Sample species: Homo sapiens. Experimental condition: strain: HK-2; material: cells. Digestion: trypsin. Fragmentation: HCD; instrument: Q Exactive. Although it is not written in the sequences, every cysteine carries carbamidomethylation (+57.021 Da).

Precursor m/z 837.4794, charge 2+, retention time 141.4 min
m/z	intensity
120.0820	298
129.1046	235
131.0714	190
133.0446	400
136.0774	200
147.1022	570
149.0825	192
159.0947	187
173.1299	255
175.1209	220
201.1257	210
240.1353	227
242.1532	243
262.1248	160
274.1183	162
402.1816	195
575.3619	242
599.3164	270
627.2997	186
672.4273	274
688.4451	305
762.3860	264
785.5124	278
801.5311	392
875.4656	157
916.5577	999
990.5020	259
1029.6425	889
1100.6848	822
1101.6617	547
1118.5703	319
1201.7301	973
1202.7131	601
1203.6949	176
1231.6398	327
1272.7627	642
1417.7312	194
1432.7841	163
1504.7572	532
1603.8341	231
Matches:
- AGLCATAIDILTTVVR, 99%
Mods: only the fixed ones
Calculated mass: 1672.9182 Da
Cleavages seen: 10 of 15
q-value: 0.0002
Protein: Importin-9 (IPO9, Q96P70)
Termini: one end was not made by the enzyme
Stretches of unproven order: A1-L3, T12-V15
Peak labels:
120.0820	298	unassigned
129.1046	235	unassigned
131.0714	190	unassigned
133.0446	400	immonium C(cam)
136.0774	200	unassigned
147.1022	570	unassigned
149.0825	192	unassigned
159.0947	187	unassigned
173.1299	255	int. TV-CO
175.1209	220	y1
201.1257	210	int. TV
240.1353	227	unassigned
242.1532	243	b3
262.1248	160	unassigned
274.1183	162	unassigned
402.1816	195	b4
575.3619	242	y5
599.3164	270	unassigned
627.2997	186	b7-H2O
672.4273	274	unassigned
688.4451	305	y6
762.3860	264	unassigned
785.5124	278	unassigned
801.5311	392	y7
875.4656	157	unassigned
916.5577	999	y8
990.5020	259	unassigned
1029.6425	889	y9
1100.6848	822	y10
1101.6617	547	unassigned
1118.5703	319	unassigned
1201.7301	973	y11
1202.7131	601	unassigned
1203.6949	176	unassigned
1231.6398	327	unassigned
1272.7627	642	y12
1417.7312	194	unassigned
1432.7841	163	y13
1504.7572	532	unassigned
1603.8341	231	unassigned